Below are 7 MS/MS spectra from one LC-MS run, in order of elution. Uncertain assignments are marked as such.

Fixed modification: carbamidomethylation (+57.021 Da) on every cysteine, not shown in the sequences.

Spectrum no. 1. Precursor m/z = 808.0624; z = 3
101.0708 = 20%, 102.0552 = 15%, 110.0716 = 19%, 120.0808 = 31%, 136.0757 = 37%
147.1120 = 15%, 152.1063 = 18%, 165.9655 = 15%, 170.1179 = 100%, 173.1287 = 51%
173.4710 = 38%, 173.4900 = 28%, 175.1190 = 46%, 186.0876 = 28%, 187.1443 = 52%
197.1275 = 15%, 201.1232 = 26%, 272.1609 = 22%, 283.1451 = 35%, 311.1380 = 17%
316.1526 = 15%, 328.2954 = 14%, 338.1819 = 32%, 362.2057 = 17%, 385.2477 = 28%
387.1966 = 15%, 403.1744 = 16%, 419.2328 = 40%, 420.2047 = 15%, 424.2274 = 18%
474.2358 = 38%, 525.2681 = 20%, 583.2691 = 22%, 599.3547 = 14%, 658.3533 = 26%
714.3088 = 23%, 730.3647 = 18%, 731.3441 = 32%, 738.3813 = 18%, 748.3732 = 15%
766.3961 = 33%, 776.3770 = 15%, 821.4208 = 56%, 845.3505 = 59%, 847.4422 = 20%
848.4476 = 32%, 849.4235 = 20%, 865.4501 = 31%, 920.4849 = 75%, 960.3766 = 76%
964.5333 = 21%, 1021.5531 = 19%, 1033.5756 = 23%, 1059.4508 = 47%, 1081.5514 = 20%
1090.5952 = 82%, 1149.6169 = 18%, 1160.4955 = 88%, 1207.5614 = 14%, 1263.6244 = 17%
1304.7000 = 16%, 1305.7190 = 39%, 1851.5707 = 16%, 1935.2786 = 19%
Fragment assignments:
101.07: a1
110.07: H immonium
136.08: Y immonium
175.12: y1
316.15: TVD internal
403.17: y4-17
420.20: y4
424.23: b7-18^2
583.27: y5
714.31: y6
748.37: b6-18
766.40: b6
845.35: y7
847.44: b7-18
865.45: b7
960.38: y8
964.53: b8
1021.55: b9
1059.45: y9
1149.62: b10
1160.50: y10
Top candidate: QQHGK[hydroxyisobutyryl]TVVGQITVDMMYGGMR, 90%
Explained intensity: 34%
Residues whose order the peaks leave open: Q1-T6, G18-M20

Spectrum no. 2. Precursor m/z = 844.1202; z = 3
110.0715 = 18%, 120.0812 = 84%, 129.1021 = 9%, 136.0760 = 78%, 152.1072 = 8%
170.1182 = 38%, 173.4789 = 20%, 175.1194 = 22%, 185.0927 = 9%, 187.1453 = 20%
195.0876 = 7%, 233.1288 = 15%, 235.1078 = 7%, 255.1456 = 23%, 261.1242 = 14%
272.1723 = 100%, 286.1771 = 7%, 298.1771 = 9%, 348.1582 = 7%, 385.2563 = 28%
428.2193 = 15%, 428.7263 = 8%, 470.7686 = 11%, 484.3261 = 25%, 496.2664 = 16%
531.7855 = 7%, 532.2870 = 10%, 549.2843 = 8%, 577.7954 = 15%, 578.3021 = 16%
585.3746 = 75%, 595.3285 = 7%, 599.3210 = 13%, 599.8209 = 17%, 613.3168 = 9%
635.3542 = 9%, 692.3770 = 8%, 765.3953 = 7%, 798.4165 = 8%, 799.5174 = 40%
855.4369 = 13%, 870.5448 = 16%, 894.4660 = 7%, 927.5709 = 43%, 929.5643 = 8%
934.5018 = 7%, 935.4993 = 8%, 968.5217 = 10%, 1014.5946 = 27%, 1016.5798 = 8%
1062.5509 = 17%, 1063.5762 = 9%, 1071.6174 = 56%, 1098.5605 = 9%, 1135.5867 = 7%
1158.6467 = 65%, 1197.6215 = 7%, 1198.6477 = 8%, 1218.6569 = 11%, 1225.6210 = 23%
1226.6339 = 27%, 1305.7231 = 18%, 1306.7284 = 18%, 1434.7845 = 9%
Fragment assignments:
110.07: H immonium
120.08: F immonium
136.08: Y immonium
175.12: y1
185.09: PS internal
195.09: HG internal
233.13: a2
235.11: FS internal
255.15: y2-17
261.12: b2
272.17: y2
286.18: AK[hydroxyisobutyryl] internal
298.18: PSL internal
348.16: b3
385.26: y3
428.22: b8^2
484.33: y4
549.28: b10^2
577.80: b11^2
578.30: b11^2 iso1
585.37: y5
613.32: b12^2
635.35: PSLSLH internal
798.42: b7
855.44: b8
870.54: y7
927.57: y8
935.50: y18^2
968.52: b9
1014.59: y9
1071.62: y10
1158.65: y11
1197.62: a12
1225.62: b12
1226.63: b12 iso1
1305.72: y12
1306.73: y12 iso1
Top candidate: YPSLSLHGIEGAFSGSGAK[hydroxyisobutyryl]TVIPR, 90%
Explained intensity: 73%
Residues whose order the peaks leave open: Y1-P2, L4-L6, A18-K19

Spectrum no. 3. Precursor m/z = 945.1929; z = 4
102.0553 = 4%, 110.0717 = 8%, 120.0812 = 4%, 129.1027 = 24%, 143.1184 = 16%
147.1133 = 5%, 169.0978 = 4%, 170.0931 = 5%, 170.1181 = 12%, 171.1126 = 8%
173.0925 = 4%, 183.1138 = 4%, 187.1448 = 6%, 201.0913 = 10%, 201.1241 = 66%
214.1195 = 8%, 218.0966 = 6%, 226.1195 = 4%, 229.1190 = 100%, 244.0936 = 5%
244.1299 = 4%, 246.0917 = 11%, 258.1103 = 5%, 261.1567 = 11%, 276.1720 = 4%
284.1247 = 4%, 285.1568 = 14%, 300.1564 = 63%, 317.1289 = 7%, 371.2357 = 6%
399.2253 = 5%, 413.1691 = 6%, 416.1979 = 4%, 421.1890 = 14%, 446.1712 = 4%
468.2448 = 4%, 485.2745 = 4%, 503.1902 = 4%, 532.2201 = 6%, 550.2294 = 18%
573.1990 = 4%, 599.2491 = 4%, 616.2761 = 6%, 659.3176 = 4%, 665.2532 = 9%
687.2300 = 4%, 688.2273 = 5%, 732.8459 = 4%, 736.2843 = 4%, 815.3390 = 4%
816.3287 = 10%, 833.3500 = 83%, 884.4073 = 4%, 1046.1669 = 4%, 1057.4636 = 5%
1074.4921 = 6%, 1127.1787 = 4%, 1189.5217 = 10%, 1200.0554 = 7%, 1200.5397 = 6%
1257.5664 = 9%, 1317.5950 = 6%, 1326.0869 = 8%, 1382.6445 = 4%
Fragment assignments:
102.06: E immonium
110.07: H immonium
120.08: F immonium
129.10: y1-18
143.12: AV-28 internal
147.11: y1
169.10: PA internal
171.11: AV internal
201.12: a2
214.12: VN internal
218.10: NM-28 internal
229.12: b2
244.09: DQ internal
244.13: y2-17
246.09: NM internal
258.11: AEG internal
261.16: y2
276.17: FK internal
284.12: PAD internal
285.16: AVN internal
300.16: b3
317.13: NMA internal
399.23: b4
413.17: PADE internal
416.20: AVNM internal
421.19: y3
446.17: NMAE internal
485.27: KDQL internal
532.22: y4-18
550.23: y4
573.20: PADEC internal
659.32: y11^2
665.25: y5
732.85: y12^2
815.34: y7-18
816.33: y7-17
833.35: y7
1057.46: y9-17
1074.49: y9
1127.18: y28^3
1189.52: y10
1200.06: y19^2
1257.57: y20^2
1326.09: y21^2
1382.64: y22^2
Top candidate: VEAVNMAEGIIHDTETK[hydroxyisobutyryl]MEEFKDQLPADECNK, 65% or something unlisted, 35%

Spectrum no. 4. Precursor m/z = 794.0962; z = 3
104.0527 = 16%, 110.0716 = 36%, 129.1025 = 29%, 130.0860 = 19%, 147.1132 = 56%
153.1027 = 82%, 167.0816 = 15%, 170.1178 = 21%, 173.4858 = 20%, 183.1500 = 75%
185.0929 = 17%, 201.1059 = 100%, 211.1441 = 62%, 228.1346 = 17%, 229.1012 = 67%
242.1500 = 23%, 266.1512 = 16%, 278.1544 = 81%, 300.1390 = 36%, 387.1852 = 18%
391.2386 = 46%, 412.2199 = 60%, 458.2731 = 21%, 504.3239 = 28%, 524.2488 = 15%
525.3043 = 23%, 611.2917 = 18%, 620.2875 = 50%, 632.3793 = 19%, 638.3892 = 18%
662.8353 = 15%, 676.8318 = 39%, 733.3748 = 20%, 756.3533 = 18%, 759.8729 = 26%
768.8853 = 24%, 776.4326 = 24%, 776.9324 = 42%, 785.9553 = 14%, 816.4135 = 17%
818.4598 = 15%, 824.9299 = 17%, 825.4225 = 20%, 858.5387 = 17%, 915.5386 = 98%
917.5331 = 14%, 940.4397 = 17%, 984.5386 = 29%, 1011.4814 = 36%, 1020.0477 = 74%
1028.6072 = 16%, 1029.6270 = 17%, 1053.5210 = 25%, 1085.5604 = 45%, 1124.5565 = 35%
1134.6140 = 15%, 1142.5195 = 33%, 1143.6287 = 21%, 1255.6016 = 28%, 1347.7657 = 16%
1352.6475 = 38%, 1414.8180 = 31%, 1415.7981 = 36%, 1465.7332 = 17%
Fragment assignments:
104.05: M immonium
110.07: H immonium
129.10: y1-18
130.09: y1-17
147.11: y1
167.08: PS-18 internal
183.15: a2
185.09: PS internal
201.11: PM-28 internal
211.14: b2
228.13: VQ internal
229.10: PM internal
242.15: QL internal
278.15: y2
300.14: PMA internal
391.24: y3
412.22: PSVQ internal
458.27: y8^2
504.32: y4
524.25: HGK[hydroxyisobutyryl]D internal
525.30: PSVQL internal
632.38: y5
638.39: PSVQLL internal
676.83: b12^2
733.37: b13^2
776.43: y13^2
776.93: y13^2 iso1
816.41: b15-18^2
825.42: b15^2
915.54: y8
984.54: y17^2
1020.05: y18^2
1028.61: y9
1085.56: y19^2
1143.63: y10
1352.65: b12
1414.82: y12
1465.73: b13
Top candidate: LPMASSLEHGK[hydroxyisobutyryl]DLPSVQLLMK, 60% or something unlisted, 40%

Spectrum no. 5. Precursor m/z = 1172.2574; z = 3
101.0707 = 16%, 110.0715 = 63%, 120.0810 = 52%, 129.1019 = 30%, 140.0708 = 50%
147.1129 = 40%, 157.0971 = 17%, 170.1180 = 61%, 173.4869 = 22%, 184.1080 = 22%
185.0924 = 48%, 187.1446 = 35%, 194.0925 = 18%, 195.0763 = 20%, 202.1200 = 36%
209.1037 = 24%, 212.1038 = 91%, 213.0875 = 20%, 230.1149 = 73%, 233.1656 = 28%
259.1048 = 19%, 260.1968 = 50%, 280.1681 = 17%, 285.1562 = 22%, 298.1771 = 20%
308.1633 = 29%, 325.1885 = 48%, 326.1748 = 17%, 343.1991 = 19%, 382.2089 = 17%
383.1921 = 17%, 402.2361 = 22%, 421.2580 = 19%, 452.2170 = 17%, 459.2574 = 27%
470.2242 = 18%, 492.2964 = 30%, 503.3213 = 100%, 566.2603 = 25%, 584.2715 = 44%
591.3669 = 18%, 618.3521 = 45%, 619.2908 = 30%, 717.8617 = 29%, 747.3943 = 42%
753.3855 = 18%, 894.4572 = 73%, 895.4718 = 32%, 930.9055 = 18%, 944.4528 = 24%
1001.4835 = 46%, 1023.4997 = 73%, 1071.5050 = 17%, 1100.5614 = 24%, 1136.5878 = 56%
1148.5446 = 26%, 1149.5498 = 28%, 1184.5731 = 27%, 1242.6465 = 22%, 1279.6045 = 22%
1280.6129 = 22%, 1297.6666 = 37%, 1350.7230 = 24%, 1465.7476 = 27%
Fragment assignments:
101.07: a1
110.07: H immonium
120.08: F immonium
129.10: y1-18
147.11: y1
202.12: a2
209.10: HA internal
212.10: b2-18
213.09: b2-17
230.11: b2
259.10: GNS internal
260.20: y2
285.16: IGN internal
325.19: b3-18
326.17: b3-17
343.20: b3
382.21: b4-18
383.19: b4-17
421.26: GLIH internal
503.32: y5
584.27: b6-17
618.35: y6
717.86: b14-18^2
747.39: y7
753.39: b15-18^2
894.46: y8
895.47: b18-18^2
1023.50: y9
1071.51: b11-18
1100.56: y19^2
1136.59: y10
1184.57: b12-18
1297.67: b13-18
1350.72: y11
1465.75: y12
Top candidate: QTIGNSCGTIGLIHAVANNQDK[hydroxyisobutyryl]LEFEDGSVLK, 40% or something unlisted, 60%

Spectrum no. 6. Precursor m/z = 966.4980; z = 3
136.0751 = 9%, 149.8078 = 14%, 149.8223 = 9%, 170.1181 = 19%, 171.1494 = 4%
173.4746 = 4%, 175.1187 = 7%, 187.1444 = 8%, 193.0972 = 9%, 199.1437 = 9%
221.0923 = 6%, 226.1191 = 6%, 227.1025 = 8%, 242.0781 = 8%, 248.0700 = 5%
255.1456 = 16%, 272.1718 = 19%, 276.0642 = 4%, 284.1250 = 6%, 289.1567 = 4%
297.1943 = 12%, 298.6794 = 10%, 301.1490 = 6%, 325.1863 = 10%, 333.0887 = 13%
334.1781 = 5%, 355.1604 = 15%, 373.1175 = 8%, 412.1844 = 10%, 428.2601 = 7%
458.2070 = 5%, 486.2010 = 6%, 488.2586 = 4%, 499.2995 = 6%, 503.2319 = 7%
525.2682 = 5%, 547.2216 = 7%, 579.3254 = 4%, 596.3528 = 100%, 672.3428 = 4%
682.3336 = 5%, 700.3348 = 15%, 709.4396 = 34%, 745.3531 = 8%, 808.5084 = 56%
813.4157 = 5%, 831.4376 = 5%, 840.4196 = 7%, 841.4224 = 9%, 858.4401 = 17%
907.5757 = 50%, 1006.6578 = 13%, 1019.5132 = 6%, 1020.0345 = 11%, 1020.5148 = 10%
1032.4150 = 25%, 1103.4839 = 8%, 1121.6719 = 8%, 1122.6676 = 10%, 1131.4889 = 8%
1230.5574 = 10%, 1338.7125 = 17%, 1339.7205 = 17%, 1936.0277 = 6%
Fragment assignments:
136.08: Y immonium
171.15: VV-28 internal
175.12: y1
193.10: a2
199.14: VV internal
221.09: b2
226.12: PAG internal
227.10: PE internal
248.07: DC-28 internal
255.15: y2-17
272.17: y2
276.06: DC internal
284.13: GPE internal
298.68: y6^2
325.19: PAGV internal
333.09: GCD internal
334.18: b3
355.16: PEQ internal
373.12: PDC internal
412.18: GPEQ internal
428.26: y4
486.20: LPDC internal
488.26: b5
499.30: y5
547.22: K[hydroxyisobutyryl]GCD internal
579.33: y6-17
596.35: y6
700.33: PDCLK[hydroxyisobutyryl] internal
709.44: y7
745.35: b7
808.51: y8
840.42: b8-18
841.42: b8-17
858.44: b8
907.58: y9
1006.66: y10
1019.51: y18^2
1121.67: y11
1122.67: y11 iso1
1230.56: b11
1338.71: y13
1339.72: y13 iso1
Top candidate: GYLGPEQLPDCLK[hydroxyisobutyryl]GCDVVVIPAGVPR at M+2, 90%
Explained intensity: 76%
Residues whose order the peaks leave open: G1-Y2, G4-P5, E6-Q7, P9-C11, L12-K13, G14-C15, G23-V24

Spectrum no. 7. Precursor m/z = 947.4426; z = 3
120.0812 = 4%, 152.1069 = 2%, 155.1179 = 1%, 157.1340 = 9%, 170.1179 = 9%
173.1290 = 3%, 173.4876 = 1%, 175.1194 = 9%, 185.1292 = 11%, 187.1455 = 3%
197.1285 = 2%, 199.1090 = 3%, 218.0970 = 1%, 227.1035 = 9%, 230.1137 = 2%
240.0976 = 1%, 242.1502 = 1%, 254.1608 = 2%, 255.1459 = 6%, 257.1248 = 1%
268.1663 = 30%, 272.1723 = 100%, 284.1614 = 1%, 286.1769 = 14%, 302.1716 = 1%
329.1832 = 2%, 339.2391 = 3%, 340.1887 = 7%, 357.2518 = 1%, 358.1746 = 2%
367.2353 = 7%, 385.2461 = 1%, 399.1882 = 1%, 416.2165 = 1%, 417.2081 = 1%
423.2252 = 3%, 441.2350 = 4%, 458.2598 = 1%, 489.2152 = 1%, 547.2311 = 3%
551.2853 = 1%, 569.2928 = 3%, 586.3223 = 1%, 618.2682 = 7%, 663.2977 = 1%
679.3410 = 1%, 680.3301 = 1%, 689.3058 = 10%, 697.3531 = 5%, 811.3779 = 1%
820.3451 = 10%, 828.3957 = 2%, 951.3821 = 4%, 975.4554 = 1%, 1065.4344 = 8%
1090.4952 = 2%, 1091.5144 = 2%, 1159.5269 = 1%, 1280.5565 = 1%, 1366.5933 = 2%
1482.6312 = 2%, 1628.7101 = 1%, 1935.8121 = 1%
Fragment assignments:
120.08: F immonium
157.13: a2
175.12: y1
185.13: b2
197.13: VP internal
199.11: PE-28 internal
227.10: PE internal
230.11: TQ internal
254.16: y2-18
255.15: y2-17
257.12: QQ internal
268.17: b3-18
272.17: y2
284.16: SK[hydroxyisobutyryl]-18 internal
286.18: b3
302.17: SK[hydroxyisobutyryl] internal
329.18: K[hydroxyisobutyryl]N internal
340.19: PEL internal
357.25: a4
358.17: TQQ internal
367.24: b4-18
385.25: b4
416.22: SK[hydroxyisobutyryl]N internal
441.24: PELT internal
489.22: TQQM internal
547.23: y4
569.29: PELTQ internal
618.27: y5
689.31: y6
697.35: PELTQQ internal
820.35: y7
951.38: y8
1065.43: y9
1366.59: y11
Top candidate: ALTVPELTQQMFDSK[hydroxyisobutyryl]NMMAACDPR, 80% or something unlisted, 20%

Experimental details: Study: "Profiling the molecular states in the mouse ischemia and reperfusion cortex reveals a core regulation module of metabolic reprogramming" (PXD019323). Species sampled: Mus musculus. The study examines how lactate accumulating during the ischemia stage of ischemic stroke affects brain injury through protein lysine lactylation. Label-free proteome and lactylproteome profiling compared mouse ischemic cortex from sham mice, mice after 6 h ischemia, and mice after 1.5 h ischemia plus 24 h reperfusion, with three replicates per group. Protein digestion was performed with trypsin. Measured on Q Exactive Plus (HCD).